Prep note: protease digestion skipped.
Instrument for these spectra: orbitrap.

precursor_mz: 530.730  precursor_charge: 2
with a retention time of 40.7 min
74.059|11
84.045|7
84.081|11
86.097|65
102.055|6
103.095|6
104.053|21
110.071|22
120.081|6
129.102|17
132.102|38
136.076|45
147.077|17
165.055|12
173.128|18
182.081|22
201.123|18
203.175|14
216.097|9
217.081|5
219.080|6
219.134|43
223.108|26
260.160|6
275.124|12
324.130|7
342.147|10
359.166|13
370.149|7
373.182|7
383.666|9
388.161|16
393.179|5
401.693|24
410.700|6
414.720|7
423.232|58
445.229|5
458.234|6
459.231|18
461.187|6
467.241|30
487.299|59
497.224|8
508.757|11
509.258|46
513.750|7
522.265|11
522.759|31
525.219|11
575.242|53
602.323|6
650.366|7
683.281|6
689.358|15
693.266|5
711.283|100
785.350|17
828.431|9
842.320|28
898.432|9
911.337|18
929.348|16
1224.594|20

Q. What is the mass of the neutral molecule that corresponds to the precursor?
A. First m/z − 1.00728, then × 2: 1059.445 Da.

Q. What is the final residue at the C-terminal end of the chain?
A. That is leucine or isoleucine (L/I).

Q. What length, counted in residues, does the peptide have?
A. It contains 9 residues.

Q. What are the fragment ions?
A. y1 +L (132.102), y2 +S (219.134), b3 +SYH (388.161), b4 +H (525.219), b6 +GE (711.283), b7 +M (842.320), b8 +S (929.348), y2-H2O (201.123), b3-H2O (370.149), b6-H2O (693.266), b8-H2O (911.337), a2 (223.108), a4 (497.224), int MS (219.080), int HH (275.124), int HGE (324.130), int HHGE (461.187), immonium E-H2O (84.045), immonium L/I (86.097), immonium E (102.055), immonium M (104.053), immonium H (110.071), immonium Y (136.076)

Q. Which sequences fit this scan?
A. SYHHGEMSL
Match probability: 0.99

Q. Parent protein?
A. DNA topoisomerase 2-alpha (TOP2A, P11388), residues 756 to 764.

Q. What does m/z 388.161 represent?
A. The m/z 388.161 peak is b3, meaning the first 3 residues (SYH), charge 1+.

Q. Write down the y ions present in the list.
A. y1 and y2.